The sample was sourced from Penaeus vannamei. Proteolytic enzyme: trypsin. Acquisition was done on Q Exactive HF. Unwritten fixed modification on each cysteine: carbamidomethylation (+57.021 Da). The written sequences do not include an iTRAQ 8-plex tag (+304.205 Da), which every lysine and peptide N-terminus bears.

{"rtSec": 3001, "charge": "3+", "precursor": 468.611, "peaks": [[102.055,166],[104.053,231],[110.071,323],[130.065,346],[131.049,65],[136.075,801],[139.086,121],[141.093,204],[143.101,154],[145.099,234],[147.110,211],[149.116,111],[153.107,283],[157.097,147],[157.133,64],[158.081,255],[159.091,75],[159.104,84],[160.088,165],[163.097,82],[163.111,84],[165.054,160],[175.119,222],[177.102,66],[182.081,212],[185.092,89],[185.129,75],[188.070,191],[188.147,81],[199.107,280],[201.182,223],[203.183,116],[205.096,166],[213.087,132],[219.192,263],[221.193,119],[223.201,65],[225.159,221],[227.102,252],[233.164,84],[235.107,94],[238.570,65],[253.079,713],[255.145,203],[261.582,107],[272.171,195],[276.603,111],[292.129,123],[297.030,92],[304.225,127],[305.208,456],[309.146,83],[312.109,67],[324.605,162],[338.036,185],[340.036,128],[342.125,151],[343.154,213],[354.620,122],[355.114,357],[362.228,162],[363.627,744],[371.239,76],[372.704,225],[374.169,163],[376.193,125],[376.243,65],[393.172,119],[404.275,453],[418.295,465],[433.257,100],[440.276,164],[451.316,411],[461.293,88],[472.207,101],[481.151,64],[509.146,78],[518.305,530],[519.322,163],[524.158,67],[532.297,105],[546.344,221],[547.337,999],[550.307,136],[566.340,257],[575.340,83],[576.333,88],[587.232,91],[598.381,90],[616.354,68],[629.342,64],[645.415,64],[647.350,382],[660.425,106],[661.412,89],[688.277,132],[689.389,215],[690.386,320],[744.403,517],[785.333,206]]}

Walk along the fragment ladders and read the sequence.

A precursor at m/z 468.611 with charge 3+ means a neutral mass of 1402.811 Da.

Starting from water plus a proton (19.018), the y series reads from the C-terminus:
y1 175.119: +156.101 = R
y2 272.171: +97.052 = P
y3 371.239: +99.068 = V
y4 518.305: +147.066 = F
y5 647.350: +129.045 = E
y6 744.403: +97.053 = P
From the final y ion to the full peptide (MH+): 659.42 = a gap of unknown composition

For the b series, read from the N-terminus and start from a proton (1.007):
b1 418.295: +417.288 = L/I with the terminal +304.21
b2 547.337: +129.042 = E
b3 660.425: +113.088 = L/I

The matching sequence is IEIPEFVPR, which has a calculated mass of 1402.813 Da. Note that the steps do not separate L from I.

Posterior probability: 99%
Explained peaks:
y1 175.119
y2 272.171
y3 371.239
y4 518.305
y5 647.350
y6 744.403
y6^2+ 372.704
b1 418.295
b2 547.337
b3 660.425
y2-17 255.145
y5-18 629.342
int PEF 374.169
immonium E 102.055
Probable second peptide in the scan: VPDPTDCHR (3+), giving y3 472.207, y4 587.232, y5 688.277, y6 785.333